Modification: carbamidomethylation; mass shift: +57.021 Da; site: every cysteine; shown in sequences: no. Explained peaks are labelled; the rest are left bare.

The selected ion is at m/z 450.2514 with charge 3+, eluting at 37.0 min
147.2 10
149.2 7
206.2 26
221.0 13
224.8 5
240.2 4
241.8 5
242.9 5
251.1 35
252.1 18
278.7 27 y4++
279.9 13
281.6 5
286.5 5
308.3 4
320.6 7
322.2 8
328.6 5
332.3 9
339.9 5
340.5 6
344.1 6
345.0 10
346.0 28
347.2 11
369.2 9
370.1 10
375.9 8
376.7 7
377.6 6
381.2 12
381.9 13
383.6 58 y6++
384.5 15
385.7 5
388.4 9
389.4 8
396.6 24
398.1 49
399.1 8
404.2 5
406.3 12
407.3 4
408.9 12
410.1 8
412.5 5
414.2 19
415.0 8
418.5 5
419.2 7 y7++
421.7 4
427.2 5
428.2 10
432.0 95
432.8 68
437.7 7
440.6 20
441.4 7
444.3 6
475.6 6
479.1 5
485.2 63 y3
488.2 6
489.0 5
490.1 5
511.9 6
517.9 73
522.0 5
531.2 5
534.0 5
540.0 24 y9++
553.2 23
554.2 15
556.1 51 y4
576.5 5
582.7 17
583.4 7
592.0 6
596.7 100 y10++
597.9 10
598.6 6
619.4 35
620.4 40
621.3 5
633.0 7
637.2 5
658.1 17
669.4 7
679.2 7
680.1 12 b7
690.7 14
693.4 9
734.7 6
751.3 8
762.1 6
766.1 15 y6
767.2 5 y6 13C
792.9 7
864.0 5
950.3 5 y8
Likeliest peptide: GVIEIAPLAYM[Oxidation]R
Estimated probability: 0.99
Mods: oxidation on M11; Theoretical neutral mass: 1347.7221 Da; Error: +7.6 ppm; Explained intensity: 25%; Bonds covered: 8 of 11; Source protein: PhoH-like protein (C8U37_10935, A0A2T5IKD5); Position in protein: 215-226; Taxon: Trichococcus patagoniensis; Observed mass: 1347.732 Da

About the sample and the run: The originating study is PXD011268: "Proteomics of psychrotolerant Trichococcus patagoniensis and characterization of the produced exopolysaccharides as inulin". The sample analysed here came from Trichococcus patagoniensis. Proteins were subjected to digestion with trypsin. Measured on LTQ Orbitrap (CID). MS2 resolution: low (0.5 m/z tolerance).